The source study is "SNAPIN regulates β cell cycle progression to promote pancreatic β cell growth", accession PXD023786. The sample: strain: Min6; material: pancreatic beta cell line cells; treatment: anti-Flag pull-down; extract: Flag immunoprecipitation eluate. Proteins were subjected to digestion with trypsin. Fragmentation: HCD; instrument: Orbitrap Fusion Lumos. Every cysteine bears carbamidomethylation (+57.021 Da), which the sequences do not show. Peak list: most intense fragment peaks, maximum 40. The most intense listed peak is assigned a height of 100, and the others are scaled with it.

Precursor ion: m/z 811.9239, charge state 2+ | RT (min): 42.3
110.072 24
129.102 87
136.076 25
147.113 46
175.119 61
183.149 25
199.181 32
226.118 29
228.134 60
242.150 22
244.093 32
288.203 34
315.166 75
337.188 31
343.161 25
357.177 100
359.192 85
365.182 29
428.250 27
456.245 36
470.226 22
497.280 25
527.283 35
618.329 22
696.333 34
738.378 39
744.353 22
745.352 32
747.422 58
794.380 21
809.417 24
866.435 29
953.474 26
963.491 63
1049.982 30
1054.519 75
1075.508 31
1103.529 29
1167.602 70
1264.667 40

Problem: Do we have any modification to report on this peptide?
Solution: No.

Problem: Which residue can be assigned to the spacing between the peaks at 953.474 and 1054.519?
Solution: The gap amounts to 101.045; the matching residue is threonine (T) at residue mass 101.048.

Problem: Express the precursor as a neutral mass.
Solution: Multiplying (m/z − 1.00728) by 2 gives a neutral mass of 1621.833 Da.

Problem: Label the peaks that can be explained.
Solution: 147.113 y1+ +K; 359.192 y3+ +PD; 866.435 y8+; 953.474 y9+ +S; 1054.519 y10+ +T; 1167.602 y11+ +I; 228.134 b2+ +LN; 357.177 b3+ +E; 456.245 b4+ +V; 129.102 y1-H2O+; 470.226 y4-H2O+; 428.250 a4+; 242.150 internal GAI; 343.161 internal NEV; 110.072 H immonium

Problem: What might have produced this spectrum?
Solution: LNEVITSHGAIEPDK
P(correct): 0.98

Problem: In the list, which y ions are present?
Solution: y1, y3, y8, y9, y10 and y11.

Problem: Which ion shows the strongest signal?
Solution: m/z 357.177 = b3+; the first 3 residues (LNE), charge 1+.